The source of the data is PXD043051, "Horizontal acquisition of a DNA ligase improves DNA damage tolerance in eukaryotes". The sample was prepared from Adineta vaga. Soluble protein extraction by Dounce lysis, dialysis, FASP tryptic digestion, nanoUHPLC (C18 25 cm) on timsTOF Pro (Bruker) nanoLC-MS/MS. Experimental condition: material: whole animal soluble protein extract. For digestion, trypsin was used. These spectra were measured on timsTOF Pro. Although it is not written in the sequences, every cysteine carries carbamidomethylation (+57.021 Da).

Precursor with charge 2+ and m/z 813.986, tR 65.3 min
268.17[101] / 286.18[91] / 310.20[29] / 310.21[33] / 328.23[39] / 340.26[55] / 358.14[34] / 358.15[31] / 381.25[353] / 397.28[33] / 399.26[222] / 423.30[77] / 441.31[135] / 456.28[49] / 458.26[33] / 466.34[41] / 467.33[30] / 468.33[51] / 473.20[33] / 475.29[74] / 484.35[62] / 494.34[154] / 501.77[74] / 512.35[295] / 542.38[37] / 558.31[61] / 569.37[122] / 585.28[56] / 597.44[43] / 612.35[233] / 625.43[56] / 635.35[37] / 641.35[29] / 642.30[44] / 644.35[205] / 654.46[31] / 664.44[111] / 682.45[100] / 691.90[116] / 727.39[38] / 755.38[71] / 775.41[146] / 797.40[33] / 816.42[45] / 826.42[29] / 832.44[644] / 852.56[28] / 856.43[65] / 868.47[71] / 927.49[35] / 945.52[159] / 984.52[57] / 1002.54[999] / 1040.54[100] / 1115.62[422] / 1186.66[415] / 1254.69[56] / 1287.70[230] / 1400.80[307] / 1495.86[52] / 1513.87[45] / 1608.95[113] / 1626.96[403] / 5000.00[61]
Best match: ILLTAIGIGYHNLTK [0.99]
Modifications: none; Calculated monoisotopic mass: 1625.9505 Da; Share of listed intensity explained: 77%; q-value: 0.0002; Observed mass: 1625.957 Da
Fragment matches:
268.17[101] [internal LTA-H2O] / 286.18[91] [internal LTA] / 310.20[29] [unknown] / 310.21[33] [unknown] / 328.23[39] [unknown] / 340.26[55] [b3] / 358.14[34] [unknown] / 358.15[31] [internal GYH] / 381.25[353] [unknown] / 397.28[33] [unknown] / 399.26[222] [internal LLTA] / 423.30[77] [b4-H2O] / 441.31[135] [b4] / 456.28[49] [unknown] / 458.26[33] [y4-NH3] / 466.34[41] [unknown] / 467.33[30] [unknown] / 468.33[51] [unknown] / 473.20[33] [unknown] / 475.29[74] [y4] / 484.35[62] [a5] / 494.34[154] [b5-H2O] / 501.77[74] [y9++] / 512.35[295] [b5] / 542.38[37] [unknown] / 558.31[61] [y10++] / 569.37[122] [unknown] / 585.28[56] [unknown] / 597.44[43] [a6] / 612.35[233] [y5] / 625.43[56] [b6] / 635.35[37] [y12-H2O++] / 641.35[29] [unknown] / 642.30[44] [unknown] / 644.35[205] [y12++] / 654.46[31] [a7] / 664.44[111] [b7-H2O] / 682.45[100] [b7] / 691.90[116] [unknown] / 727.39[38] [unknown] / 755.38[71] [unknown] / 775.41[146] [y6] / 797.40[33] [unknown] / 816.42[45] [unknown] / 826.42[29] [unknown] / 832.44[644] [y7] / 852.56[28] [b9] / 856.43[65] [unknown] / 868.47[71] [unknown] / 927.49[35] [y8-H2O] / 945.52[159] [y8] / 984.52[57] [y9-H2O] / 1002.54[999] [y9] / 1040.54[100] [unknown] / 1115.62[422] [y10] / 1186.66[415] [y11] / 1254.69[56] [unknown] / 1287.70[230] [y12] / 1400.80[307] [y13] / 1495.86[52] [y14-H2O] / 1513.87[45] [y14] / 1608.95[113] [unknown] / 1626.96[403] [parent] / 5000.00[61] [unknown]